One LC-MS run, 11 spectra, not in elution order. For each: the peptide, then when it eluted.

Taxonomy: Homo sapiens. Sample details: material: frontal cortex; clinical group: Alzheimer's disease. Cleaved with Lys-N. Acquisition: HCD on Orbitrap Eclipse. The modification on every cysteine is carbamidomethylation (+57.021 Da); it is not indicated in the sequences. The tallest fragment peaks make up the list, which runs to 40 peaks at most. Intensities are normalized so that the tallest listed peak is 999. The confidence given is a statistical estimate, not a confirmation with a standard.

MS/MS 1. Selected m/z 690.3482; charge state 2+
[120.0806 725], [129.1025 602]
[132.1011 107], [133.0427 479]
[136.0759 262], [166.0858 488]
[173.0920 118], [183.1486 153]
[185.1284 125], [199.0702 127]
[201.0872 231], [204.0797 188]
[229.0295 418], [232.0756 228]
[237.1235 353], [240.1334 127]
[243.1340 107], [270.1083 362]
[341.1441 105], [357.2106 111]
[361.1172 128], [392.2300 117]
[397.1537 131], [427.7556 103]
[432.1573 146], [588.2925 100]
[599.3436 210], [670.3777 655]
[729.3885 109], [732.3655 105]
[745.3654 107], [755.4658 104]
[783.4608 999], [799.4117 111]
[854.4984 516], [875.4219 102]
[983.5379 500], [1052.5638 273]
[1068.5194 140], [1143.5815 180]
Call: KEVIEAIAECAF, 99%
Identified fragments: 166.0858 -> y1 | 237.1235 -> y2 | 397.1537 -> y3 | 357.2106 -> b3 | 599.3436 -> b5 | 670.3777 -> b6 | 783.4608 -> b7 | 392.2300 -> b7²⁺ | 854.4984 -> b8 | 427.7556 -> b8²⁺ | 983.5379 -> b9 | 1143.5815 -> b10 | 240.1334 -> b2-H2O | 755.4658 -> a7 | 173.0920 -> int(EA-CO) | 185.1284 -> int(AI) | 201.0872 -> int(EA) | 204.0797 -> int(CA-CO) | 232.0756 -> int(CA) | 243.1340 -> int(IE) | 361.1172 -> int(AEC) | 432.1573 -> int(AECA) | 120.0806 -> immonium F | 133.0427 -> immonium C(cam)
RT (min): 86.9

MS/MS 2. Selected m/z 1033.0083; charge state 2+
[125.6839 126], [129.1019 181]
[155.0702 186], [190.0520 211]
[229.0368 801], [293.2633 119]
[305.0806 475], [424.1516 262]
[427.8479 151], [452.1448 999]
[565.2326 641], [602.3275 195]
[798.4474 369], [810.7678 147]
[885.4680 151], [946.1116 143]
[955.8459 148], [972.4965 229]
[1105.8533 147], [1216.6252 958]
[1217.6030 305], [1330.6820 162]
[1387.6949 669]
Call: [Acetyl]-M[Oxidation]DFLLGNPFSSPVGQRIE, 99%
Identified fragments: 602.3275 -> y5 | 798.4474 -> y7 | 885.4680 -> y8 | 972.4965 -> y9 | 1216.6252 -> y11 | 1330.6820 -> y12 | 1387.6949 -> y13 | 190.0520 -> b1 | 305.0806 -> b2 | 452.1448 -> b3 | 565.2326 -> b4 | 424.1516 -> a3
RT (min): 108.8

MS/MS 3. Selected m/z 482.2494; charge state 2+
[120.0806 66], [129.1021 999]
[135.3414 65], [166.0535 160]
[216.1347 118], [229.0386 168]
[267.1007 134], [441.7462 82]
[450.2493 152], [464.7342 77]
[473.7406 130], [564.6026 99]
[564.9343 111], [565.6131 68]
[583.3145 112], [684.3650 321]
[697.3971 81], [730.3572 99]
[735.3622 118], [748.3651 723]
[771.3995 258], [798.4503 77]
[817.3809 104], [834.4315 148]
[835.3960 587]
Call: KSPREVTM[Oxidation], 99%
Identified fragments: 166.0535 -> y1 | 267.1007 -> y2 | 748.3651 -> y6 | 835.3960 -> y7 | 216.1347 -> b2 | 697.3971 -> b6 | 798.4503 -> b7 | 684.3650 -> y6-CH4SO | 730.3572 -> y6-H2O | 771.3995 -> y7-CH4SO | 817.3809 -> y7-H2O | 450.2493 -> parent-CH4SO²⁺ | 473.7406 -> parent-NH3²⁺
RT (min): 20.8

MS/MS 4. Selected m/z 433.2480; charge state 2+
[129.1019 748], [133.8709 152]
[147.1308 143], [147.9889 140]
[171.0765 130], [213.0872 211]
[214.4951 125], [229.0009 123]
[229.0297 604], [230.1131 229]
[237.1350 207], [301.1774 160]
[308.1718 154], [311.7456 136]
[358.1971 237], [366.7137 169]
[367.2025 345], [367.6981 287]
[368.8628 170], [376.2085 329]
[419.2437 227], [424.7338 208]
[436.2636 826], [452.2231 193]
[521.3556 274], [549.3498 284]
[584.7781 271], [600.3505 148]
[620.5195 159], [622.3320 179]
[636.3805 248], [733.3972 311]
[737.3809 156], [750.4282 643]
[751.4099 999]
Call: KAVHISNP, 99%
Identified fragments: 230.1131 -> y2 | 737.3809 -> y7 | 436.2636 -> b4 | 549.3498 -> b5 | 636.3805 -> b6 | 750.4282 -> b7 | 213.0872 -> y2-NH3 | 419.2437 -> b4-NH3 | 733.3972 -> b7-NH3 | 366.7137 -> b7-H2O²⁺ | 367.2025 -> b7-NH3²⁺ | 521.3556 -> a5 | 424.7338 -> parent-NH3²⁺ | 308.1718 -> int(AVH) | 452.2231 -> int(HISN)
RT (min): 19.7

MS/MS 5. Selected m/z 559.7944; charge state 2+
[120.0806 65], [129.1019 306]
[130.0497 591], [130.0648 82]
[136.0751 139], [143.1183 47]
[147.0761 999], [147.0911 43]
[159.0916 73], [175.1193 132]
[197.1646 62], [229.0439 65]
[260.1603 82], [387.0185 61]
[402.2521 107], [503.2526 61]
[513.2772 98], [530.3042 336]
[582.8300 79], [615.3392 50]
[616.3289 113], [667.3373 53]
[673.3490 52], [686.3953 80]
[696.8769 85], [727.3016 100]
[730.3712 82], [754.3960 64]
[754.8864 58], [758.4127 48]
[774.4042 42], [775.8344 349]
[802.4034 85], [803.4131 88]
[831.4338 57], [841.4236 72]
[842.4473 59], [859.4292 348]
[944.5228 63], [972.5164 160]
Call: KSADTLWGIQ, 99%
Identified fragments: 147.0761 -> y1 | 260.1603 -> y2 | 616.3289 -> b6 | 802.4034 -> b7 | 859.4292 -> b8 | 972.5164 -> b9 | 130.0497 -> y1-NH3 | 841.4236 -> b8-H2O | 831.4338 -> a8 | 944.5228 -> a9 | 159.0916 -> immonium W | 803.4131 -> b7+i
RT (min): 66.0

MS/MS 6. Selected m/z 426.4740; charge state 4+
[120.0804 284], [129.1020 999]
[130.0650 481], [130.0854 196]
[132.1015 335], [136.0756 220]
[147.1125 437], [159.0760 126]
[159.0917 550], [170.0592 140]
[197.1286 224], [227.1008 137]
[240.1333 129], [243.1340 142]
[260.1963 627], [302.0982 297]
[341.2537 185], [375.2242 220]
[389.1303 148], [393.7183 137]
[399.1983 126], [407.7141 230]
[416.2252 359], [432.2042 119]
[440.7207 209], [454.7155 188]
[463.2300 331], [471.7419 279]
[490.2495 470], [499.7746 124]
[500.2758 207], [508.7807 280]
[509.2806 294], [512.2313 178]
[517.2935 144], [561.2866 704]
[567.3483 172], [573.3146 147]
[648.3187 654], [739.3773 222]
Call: KEKNQWQLSADDLK, 99%
Identified fragments: 147.1125 -> y1 | 260.1963 -> y2 | 375.2242 -> y3 | 490.2495 -> y4 | 561.2866 -> y5 | 648.3187 -> y6 | 407.7141 -> b6²⁺ | 471.7419 -> b7²⁺ | 129.1020 -> y1-H2O | 130.0854 -> y1-NH3 | 240.1333 -> b2-H2O | 399.1983 -> b6-NH3²⁺ | 463.2300 -> b7-NH3²⁺ | 159.0760 -> int(SA) | 302.0982 -> int(ADD) | 389.1303 -> int(SADD) | 159.0917 -> immonium W
RT (min): 44.6

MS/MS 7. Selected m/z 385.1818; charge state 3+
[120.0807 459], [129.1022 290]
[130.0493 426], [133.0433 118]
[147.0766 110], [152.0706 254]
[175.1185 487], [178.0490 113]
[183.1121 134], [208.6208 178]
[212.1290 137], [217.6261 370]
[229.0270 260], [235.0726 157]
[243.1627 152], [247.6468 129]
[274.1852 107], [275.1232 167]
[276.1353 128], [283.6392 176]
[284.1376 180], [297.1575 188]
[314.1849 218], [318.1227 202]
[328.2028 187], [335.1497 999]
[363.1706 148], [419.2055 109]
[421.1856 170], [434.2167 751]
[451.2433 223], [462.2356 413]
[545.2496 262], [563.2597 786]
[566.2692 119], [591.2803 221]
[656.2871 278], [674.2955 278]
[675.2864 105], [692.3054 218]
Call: KM[Oxidation]SVEEVCR, 99%
Identified fragments: 175.1185 -> y1 | 335.1497 -> y2 | 434.2167 -> y3 | 563.2597 -> y4 | 692.3054 -> y5 | 276.1353 -> b2 | 363.1706 -> b3 | 462.2356 -> b4 | 591.2803 -> b5 | 318.1227 -> y2-NH3 | 545.2496 -> y4-H2O | 674.2955 -> y5-H2O | 235.0726 -> int(M[Oxidation]S) | 133.0433 -> immonium C(cam)
RT (min): 19.6

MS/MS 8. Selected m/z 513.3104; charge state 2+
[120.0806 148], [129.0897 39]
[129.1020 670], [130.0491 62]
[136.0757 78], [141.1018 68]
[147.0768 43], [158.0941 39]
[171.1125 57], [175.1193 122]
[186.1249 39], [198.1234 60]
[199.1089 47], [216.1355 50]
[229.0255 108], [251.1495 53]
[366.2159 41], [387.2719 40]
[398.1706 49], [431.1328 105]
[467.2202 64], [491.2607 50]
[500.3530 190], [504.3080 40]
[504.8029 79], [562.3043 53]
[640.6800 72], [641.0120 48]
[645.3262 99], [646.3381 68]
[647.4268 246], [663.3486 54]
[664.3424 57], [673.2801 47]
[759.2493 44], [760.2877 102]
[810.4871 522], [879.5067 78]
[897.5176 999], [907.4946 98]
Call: KSYFLIVR, 99%
Identified fragments: 175.1193 -> y1 | 387.2719 -> y3 | 500.3530 -> y4 | 647.4268 -> y5 | 810.4871 -> y6 | 897.5176 -> y7 | 216.1355 -> b2 | 158.0941 -> y1-NH3 | 879.5067 -> y7-H2O | 198.1234 -> b2-H2O | 199.1089 -> b2-NH3 | 504.3080 -> parent-H2O²⁺ | 504.8029 -> parent-NH3²⁺ | 398.1706 -> int(SYF) | 120.0806 -> immonium F | 136.0757 -> immonium Y
RT (min): 54.6

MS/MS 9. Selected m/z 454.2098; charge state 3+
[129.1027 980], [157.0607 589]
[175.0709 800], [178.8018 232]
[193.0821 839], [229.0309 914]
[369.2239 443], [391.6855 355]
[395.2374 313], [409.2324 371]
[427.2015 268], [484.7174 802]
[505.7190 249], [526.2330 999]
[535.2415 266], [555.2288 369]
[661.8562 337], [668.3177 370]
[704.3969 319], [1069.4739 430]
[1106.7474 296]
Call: KECHLNADTVSS, 99%
Identified fragments: 193.0821 -> y2 | 555.2288 -> b4 | 668.3177 -> b5 | 391.6855 -> b6²⁺ | 427.2015 -> b7²⁺ | 484.7174 -> b8²⁺ | 1069.4739 -> b9 | 535.2415 -> b9²⁺ | 175.0709 -> y2-H2O | 526.2330 -> b9-H2O²⁺
RT (min): 22.3

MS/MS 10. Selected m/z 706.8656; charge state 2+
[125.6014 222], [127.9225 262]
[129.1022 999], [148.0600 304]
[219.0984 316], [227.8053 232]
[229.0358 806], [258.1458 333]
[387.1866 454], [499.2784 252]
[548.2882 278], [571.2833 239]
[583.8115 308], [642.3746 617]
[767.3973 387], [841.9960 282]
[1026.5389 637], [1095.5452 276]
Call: KEEPSPVKAEVAE, 99%
Identified fragments: 148.0600 -> y1 | 219.0984 -> y2 | 1026.5389 -> y10 | 258.1458 -> b2 | 387.1866 -> b3 | 571.2833 -> b5 | 767.3973 -> b7 | 548.2882 -> b10²⁺
RT (min): 29.2

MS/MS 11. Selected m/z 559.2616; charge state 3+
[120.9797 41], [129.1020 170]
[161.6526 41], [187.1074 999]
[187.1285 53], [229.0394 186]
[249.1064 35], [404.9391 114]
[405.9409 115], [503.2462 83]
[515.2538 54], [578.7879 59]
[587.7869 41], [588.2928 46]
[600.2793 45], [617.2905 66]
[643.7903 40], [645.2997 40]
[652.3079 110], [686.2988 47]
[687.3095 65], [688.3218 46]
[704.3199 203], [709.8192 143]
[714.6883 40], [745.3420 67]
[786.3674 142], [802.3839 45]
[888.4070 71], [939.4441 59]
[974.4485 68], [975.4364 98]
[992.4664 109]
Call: KASTDNSPSSKAEDAPA, 99%
Identified fragments: 187.1074 -> y2 | 503.2462 -> b5 | 617.2905 -> b6 | 704.3199 -> b7 | 888.4070 -> b9 | 975.4364 -> b10 | 587.7869 -> b12²⁺ | 652.3079 -> b13²⁺ | 709.8192 -> b14²⁺ | 745.3420 -> b15²⁺ | 578.7879 -> b12-H2O²⁺ | 643.7903 -> b13-NH3²⁺ | 588.2928 -> b12²⁺+i
RT (min): 19.2